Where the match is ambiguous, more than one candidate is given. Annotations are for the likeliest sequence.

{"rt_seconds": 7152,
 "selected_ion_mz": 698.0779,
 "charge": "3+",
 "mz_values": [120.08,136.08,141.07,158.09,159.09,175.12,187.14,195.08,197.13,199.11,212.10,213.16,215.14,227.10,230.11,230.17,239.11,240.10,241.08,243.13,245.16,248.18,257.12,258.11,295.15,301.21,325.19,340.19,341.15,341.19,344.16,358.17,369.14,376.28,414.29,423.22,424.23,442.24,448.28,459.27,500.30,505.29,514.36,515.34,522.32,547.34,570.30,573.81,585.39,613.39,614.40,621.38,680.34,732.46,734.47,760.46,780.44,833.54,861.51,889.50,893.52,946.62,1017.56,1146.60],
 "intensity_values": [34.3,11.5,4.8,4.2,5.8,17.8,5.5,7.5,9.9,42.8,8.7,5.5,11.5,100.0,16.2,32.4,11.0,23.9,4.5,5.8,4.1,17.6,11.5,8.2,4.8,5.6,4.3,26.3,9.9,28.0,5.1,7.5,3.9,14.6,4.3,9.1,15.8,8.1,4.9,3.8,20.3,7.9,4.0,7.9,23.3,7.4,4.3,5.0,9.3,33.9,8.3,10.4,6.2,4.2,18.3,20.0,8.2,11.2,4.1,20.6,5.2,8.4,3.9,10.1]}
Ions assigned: y1 +R = 175.12, y4 +PIH = 522.32, y5 +V = 621.38, y6 +L = 734.47, y7 +V = 833.54, y8 +L = 946.62, b3 +[+229.1629]-GVN = 500.30, b4 +L = 613.39, b5 +F = 760.46, b6 +E = 889.50, b7 +Q = 1017.56, b8 +E = 1146.60, y1-NH3 = 158.09, y2-NH3 = 295.15, y4-NH3 = 505.29, a4 = 585.39, a5 = 732.46, a6 = 861.51, immonium F = 120.08, whole tag = 230.17
Putative peptide: [+229.1629]-GVNLFEQELVLVPIHR - 99%
Mods: a TMT 6/10/11-plex tag on the N-terminus | Error: +3.6 ppm | Explained intensity: 36% | Bond coverage: 11 of 15 | Protein: Sentrin-specific protease 2 (Senp2, Q91ZX6) | Species: Mus musculus | Stretches of unproven order: G1-N3, P13-H15

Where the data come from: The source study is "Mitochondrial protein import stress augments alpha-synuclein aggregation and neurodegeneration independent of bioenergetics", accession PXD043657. The sample is from Mus musculus. Sample details: material: spinal cord, Triton X-100 insoluble fraction; extract: 0.5% Triton X-100 insoluble fraction. The proteins had been digested by trypsin. Acquisition was done on Orbitrap Fusion Lumos.